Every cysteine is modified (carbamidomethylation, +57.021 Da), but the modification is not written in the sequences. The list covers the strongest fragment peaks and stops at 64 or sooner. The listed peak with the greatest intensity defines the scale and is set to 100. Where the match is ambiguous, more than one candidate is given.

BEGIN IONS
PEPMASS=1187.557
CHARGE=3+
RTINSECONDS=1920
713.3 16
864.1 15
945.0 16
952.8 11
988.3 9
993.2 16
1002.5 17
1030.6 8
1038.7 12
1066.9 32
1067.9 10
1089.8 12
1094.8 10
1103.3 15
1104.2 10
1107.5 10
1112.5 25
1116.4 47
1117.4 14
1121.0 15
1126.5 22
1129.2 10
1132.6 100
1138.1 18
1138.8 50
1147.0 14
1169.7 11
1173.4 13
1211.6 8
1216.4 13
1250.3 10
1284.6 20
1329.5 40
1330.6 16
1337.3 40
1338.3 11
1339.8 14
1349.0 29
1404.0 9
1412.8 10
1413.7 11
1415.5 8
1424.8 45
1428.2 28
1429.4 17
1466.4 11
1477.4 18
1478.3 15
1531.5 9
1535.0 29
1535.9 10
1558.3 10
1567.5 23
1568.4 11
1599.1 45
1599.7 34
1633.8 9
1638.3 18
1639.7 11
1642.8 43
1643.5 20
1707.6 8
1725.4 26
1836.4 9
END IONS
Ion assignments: b7 (713.3), y7 (864.1), y16²⁺ (945.0), b18-H2O²⁺ (952.8), b19-H2O²⁺ (988.3), y8 (993.2), y17²⁺ or a10 (1002.5), y18²⁺ (1066.9), y9-H2O or b21-H2O²⁺ (1103.3), b21²⁺ (1112.5), y19²⁺ (1116.4), b31³⁺ (1138.8), b22-H2O²⁺ (1147.0), b23-H2O²⁺ (1211.6), b12 (1216.4), y10 (1250.3), b24²⁺ (1284.6), b13 (1329.5), b13 13C (1330.6), y11 (1337.3), y11 13C (1338.3), b25²⁺ (1349.0), b26-H2O²⁺ (1404.0), b26²⁺ (1412.8), y25²⁺ (1424.8), y12 (1466.4), b27²⁺ (1477.4), y27²⁺ (1531.5), b28²⁺ (1535.0), y13 (1567.5), y13 13C (1568.4), b29²⁺ (1599.1), y14 (1638.3), b30²⁺ (1642.8), y15-H2O or b31²⁺ (1707.6), y15 (1725.4)
Candidate peptides:
  ISKVATITTDDAIVEDYSATESEQEQEDKSEE	99%
Calculated monoisotopic mass: 3559.6061 Da
Backbone bonds with an ion: 20 of 31
Protein match: Protein translocase subunit yajC (C8U37_1339, A0A2T5I810)
Location: 84-115
Measured neutral mass: 3559.649 Da

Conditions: Biological source: Trichococcus patagoniensis. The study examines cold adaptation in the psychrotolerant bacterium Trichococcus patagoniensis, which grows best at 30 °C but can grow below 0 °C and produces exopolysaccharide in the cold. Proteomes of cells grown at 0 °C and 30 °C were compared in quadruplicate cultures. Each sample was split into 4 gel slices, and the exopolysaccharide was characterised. Conditions of this sample: strain: DSM 18806T; material: cells; treatment: growth at 0 °C; extract: French press lysate, in-gel tryptic digest; fraction: gel slice d. Peptides were produced with trypsin as the protease. Spectra from LTQ Orbitrap, fragmentation method CID. Fragment tolerance: 0.5 m/z.